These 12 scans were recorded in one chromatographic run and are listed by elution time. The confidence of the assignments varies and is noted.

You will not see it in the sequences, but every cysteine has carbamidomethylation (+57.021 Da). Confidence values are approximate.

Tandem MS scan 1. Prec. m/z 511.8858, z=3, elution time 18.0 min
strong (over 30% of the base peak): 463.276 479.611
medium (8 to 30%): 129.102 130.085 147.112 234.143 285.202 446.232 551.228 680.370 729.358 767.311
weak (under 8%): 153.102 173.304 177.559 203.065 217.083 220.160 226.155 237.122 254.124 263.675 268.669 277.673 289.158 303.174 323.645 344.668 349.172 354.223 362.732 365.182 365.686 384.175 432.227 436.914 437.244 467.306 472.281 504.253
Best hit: RKS(ph)LSDSESDDSK, 80%; RKSLS(ph)DSESDDSK, 15%
The fragments leave the site open.
Fragment assignments, assuming the first:
ion	m/z
y1-18	129.102
y1-17	130.085
y1	147.112
y2	234.143
b5-98^2	277.673
b2	285.202
y3	349.172
b3-98	354.223
b6^2	384.175
b4-98	467.306
y5	551.228

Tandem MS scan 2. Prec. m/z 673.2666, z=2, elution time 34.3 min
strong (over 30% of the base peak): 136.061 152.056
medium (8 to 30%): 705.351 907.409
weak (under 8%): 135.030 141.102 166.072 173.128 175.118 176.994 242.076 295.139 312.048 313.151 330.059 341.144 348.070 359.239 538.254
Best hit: GDS(ph)VSDSGSDALR, 98%
Fragment assignments:
ion	m/z
y1	175.118
b3-98	242.076
b4-98	341.144
y3	359.239
y11-98^2	538.254
y7	705.351
y9	907.409

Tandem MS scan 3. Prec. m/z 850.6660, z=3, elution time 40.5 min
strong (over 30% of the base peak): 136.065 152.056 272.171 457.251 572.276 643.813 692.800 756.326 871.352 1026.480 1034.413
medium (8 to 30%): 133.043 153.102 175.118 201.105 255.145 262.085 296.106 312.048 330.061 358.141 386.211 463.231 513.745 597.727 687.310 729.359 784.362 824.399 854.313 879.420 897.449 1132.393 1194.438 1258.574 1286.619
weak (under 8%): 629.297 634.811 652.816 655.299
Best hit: GSQVTHSSLEMTCYDS(ph)DDANPR, 99%
Fragment assignments:
ion	m/z
immonium C(cam)	133.043
y1	175.118
y2-17	255.145
int(TC)	262.085
y2	272.171
y3	386.211
y4	457.251
b10^2	513.745
y5	572.276
y10-98^2	597.727
y6	687.310
y7-98	756.326
b8	784.362
y7	854.313
y8-98	871.352
b9-18	879.420
b9	897.449
b10	1026.480
y9-98	1034.413
y9	1132.393
y10-98	1194.438
b12	1258.574

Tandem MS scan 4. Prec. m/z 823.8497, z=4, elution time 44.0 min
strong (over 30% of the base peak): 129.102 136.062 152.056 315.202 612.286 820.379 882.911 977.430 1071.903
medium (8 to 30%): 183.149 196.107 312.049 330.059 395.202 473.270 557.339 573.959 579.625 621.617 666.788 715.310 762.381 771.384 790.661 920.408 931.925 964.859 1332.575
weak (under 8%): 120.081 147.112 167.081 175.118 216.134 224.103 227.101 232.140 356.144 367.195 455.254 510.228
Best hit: KSS(ph)FNVSDVARPEAAGS(ph)PPEEGGCTEGTPAK, 55%; KSSFNVS(ph)DVARPEAAGS(ph)PPEEGGCTEGTPAK, 30%
The fragments leave the site open.
Fragment assignments, assuming the first:
ion	m/z
immonium F	120.081
y1-18	129.102
y1	147.112
b2	216.134
y3	315.202
int(PEE)	356.144
y5-18	455.254
y5	473.270
y13^2	666.788
y14^2	715.310
b15-98^2	771.384
b15^2	820.379
y9	920.408
b18-98^2	931.925
y10	977.430
y13	1332.575

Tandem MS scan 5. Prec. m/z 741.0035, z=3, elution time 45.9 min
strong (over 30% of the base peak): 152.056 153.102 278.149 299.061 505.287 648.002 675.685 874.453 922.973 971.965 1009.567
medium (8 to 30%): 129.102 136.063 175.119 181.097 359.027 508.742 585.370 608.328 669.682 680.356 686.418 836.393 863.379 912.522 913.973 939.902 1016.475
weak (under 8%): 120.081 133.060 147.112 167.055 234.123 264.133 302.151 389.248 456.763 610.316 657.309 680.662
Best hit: T(ph)PPSTTVGSHS(ph)PPETPVLTR, 95%
Fragment assignments:
ion	m/z
y1	175.119
b2-98	181.097
b3-98	278.149
y3	389.248
y8^2	456.763
y9^2	505.287
y5	585.370
y11-98^2	608.328
y11^2	657.309
y13-98^2	680.356
y19^3	680.662
y6	686.418
y17-98^2	874.453
y8	912.522
y18-98^2	922.973
y18^2	971.965
y9	1009.567

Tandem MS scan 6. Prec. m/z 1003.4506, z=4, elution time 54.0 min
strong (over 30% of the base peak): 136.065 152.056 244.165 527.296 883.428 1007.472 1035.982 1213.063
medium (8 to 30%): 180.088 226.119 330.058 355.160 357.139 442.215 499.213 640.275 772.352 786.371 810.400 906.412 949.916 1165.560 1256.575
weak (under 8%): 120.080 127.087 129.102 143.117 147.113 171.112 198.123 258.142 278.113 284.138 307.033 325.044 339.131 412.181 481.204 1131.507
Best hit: GLSGS(ph)DPTLNYNSLSPQEGPPNHSTSQGPQPGSDPWPK, 40%; GLSGSDPTLNYNS(ph)LSPQEGPPNHSTSQGPQPGSDPWPK, 15%; GLSGSDPT(ph)LNYNSLSPQEGPPNHSTSQGPQPGSDPWPK, 10%; GLSGSDPTLNY(ph)NSLSPQEGPPNHSTSQGPQPGSDPWPK, 10%
The fragments leave the site open.
Fragment assignments, assuming the first:
ion	m/z
y1-18	129.102
a2	143.117
y1	147.113
b2	171.112
int(PQ-28)	198.123
int(PQ)	226.119
y2	244.165
b3	258.142
int(NY)	278.113
int(PW)	284.138
int(PQE)	355.160
int(PGSD)	357.139
int(PQEG)	412.181
y8^2	442.215
b6-98	499.213
y4	527.296
int(PGSDPW)	640.275
y7	786.371
b9-98	810.400
y8	883.428
y19^2	1007.472
y20^2	1035.982
y11	1165.560
y23^2	1213.063
y24^2	1256.575

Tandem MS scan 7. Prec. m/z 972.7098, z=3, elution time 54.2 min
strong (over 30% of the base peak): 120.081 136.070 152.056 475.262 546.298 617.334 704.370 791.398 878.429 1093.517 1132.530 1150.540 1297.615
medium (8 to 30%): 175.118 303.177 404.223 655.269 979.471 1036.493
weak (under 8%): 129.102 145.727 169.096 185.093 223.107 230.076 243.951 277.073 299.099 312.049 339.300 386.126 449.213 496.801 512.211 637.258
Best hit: no peptide assigned

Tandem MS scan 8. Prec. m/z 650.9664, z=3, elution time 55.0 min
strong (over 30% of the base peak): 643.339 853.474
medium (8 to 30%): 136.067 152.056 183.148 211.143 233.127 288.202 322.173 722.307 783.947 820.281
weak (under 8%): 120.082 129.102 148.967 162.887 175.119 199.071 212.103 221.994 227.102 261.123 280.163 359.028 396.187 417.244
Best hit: PNPSSTSS(ph)PYPLPEEIR, 40%; PNPSS(ph)TSSPYPLPEEIR, 20%; PNPSSTS(ph)SPYPLPEEIR, 15%; PNPSST(ph)SSPYPLPEEIR, 10%
The fragments leave the site open.
Fragment assignments, assuming the first:
ion	m/z
y1	175.119
int(PL-28)	183.148
int(PL)	211.143
b2	212.103
int(PE)	227.102
int(PY-28)	233.127
int(PY)	261.123
y2	288.202
y5^2	322.173
b4	396.187
y3	417.244
y5	643.339
b8-18	820.281
y7	853.474

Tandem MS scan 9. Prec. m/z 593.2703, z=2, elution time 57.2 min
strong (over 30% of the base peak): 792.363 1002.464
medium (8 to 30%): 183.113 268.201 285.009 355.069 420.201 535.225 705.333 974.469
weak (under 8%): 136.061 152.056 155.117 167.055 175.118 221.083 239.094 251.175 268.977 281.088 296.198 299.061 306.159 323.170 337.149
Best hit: IS(ph)LSGLDNMR, 99%
Fragment assignments:
ion	m/z
y1	175.118
b2-98	183.113
b2	281.088
b3-98	296.198
y2	306.159
y3	420.201
y4	535.225
y6	705.333
y7	792.363
y9-98	974.469

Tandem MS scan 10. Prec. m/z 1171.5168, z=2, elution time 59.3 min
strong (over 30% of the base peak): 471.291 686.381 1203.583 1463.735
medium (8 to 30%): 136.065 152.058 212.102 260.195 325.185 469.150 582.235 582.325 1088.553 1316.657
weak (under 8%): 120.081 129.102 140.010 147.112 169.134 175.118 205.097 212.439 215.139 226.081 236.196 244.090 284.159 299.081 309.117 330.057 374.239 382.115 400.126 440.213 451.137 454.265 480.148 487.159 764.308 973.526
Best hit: YSS(ph)CSTIFLDDSTVSQPNLK, 35%; YS(ph)SCSTIFLDDSTVSQPNLK, 35%; YSSCS(ph)TIFLDDSTVSQPNLK, 20%
The fragments leave the site open.
Fragment assignments, assuming the first:
ion	m/z
immonium F	120.081
y1-18	129.102
y1	147.112
int(PN)	212.102
int(TI)	215.139
y2	260.195
int(PNL)	325.185
y3	374.239
y4-17	454.265
y4	471.291
b4-98	480.148
y5-17	582.325
y6	686.381
y9	973.526
y10	1088.553
y11	1203.583
y12	1316.657
y13	1463.735

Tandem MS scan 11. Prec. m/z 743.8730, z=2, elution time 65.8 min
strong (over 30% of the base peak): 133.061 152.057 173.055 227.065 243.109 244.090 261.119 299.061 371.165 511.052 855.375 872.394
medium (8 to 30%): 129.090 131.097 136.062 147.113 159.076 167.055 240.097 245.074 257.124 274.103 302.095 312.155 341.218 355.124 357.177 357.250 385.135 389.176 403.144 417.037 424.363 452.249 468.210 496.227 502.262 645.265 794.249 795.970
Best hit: SADELENLILQQN, 99%
Fragment assignments:
ion	m/z
y1	133.061
b2	159.076
y2-18	243.109
y2-17	244.090
y2	261.119
b3	274.103
int(NLI)	341.218
int(LEN)	357.177
y3-18	371.165
b4-18	385.135
y3	389.176
b4	403.144
y4	502.262
b6	645.265
b8-17	855.375
b8	872.394

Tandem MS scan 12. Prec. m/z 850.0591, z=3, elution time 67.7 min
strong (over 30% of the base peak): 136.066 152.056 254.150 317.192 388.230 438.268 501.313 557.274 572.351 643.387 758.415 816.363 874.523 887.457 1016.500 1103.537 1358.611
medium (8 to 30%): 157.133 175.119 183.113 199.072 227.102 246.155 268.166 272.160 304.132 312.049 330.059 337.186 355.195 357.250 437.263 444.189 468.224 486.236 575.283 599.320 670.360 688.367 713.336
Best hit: LSAITMALQYGS(ph)ESEEDAALAAAR, 95%
Fragment assignments:
ion	m/z
y1	175.119
b2-18	183.113
y2	246.155
b3-18	254.150
b3	272.160
int(TMA)	304.132
y3	317.192
y4	388.230
y5	501.313
y6	572.351
b6-18	599.320
y7	643.387
b7-18	670.360
b7	688.367
y8	758.415
y9	887.457
y10	1016.500
y11	1103.537
y14-98	1358.611

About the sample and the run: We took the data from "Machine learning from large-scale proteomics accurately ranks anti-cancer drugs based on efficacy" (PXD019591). The analysed material came from Homo sapiens. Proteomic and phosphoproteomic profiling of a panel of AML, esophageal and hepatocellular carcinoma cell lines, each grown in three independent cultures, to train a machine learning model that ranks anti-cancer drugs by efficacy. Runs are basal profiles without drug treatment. Protease for the digest: trypsin. Mass spectrometer: Q Exactive Plus.